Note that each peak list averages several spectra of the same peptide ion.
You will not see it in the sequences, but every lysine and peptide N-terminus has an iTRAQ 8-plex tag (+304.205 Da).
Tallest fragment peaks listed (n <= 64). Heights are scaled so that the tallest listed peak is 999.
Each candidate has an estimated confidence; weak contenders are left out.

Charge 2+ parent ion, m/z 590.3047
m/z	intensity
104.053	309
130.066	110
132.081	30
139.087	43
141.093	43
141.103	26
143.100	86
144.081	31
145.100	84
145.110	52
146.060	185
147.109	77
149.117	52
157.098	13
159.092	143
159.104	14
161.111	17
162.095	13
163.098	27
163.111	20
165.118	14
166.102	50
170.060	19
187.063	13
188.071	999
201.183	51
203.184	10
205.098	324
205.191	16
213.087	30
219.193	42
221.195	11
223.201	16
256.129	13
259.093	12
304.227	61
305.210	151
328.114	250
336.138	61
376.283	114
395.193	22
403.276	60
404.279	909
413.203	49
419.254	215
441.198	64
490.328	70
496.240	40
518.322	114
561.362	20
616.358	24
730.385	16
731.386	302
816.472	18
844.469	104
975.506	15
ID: VPDDLMW
Chance of being right: 99%
Also possible: none found
Molecular formula: C47[13C]7H82N11[15N]O15S; Theoretical neutral mass: 1178.5949 Da; Intensity explained: 50%; Cleavages seen: 5 of 6; Source protein: Uncharacterized protein YaiL (yaiL, P51024); Protein positions: 173-179; Stretches of unproven order: P2-D3
Peak assignments:
104.053	309	immonium M
130.066	110	unassigned
132.081	30	unassigned
139.087	43	unassigned
141.093	43	unassigned
141.103	26	unassigned
143.100	86	unassigned
144.081	31	unassigned
145.100	84	unassigned
145.110	52	unassigned
146.060	185	unassigned
147.109	77	unassigned
149.117	52	unassigned
157.098	13	unassigned
159.092	143	immonium W
159.104	14	unassigned
161.111	17	unassigned
162.095	13	unassigned
163.098	27	unassigned
163.111	20	unassigned
165.118	14	unassigned
166.102	50	unassigned
170.060	19	unassigned
187.063	13	unassigned
188.071	999	unassigned
201.183	51	unassigned
203.184	10	unassigned
205.098	324	y1+
205.191	16	unassigned
213.087	30	int. PD
219.193	42	unassigned
221.195	11	unassigned
223.201	16	unassigned
256.129	13	unassigned
259.093	12	unassigned
304.227	61	unassigned
305.210	151	whole tag
328.114	250	int. PDD
336.138	61	y2+
376.283	114	a1+
395.193	22	unassigned
403.276	60	unassigned
404.279	909	b1+
413.203	49	unassigned
419.254	215	unassigned
441.198	64	int. PDDL
490.328	70	unassigned
496.240	40	unassigned
518.322	114	unassigned
561.362	20	unassigned
616.358	24	b3+
730.385	16	unassigned
731.386	302	b4+
816.472	18	a5+
844.469	104	b5+
975.506	15	b6+

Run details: Sample: Escherichia coli. Spectra were acquired by HCD fragmentation.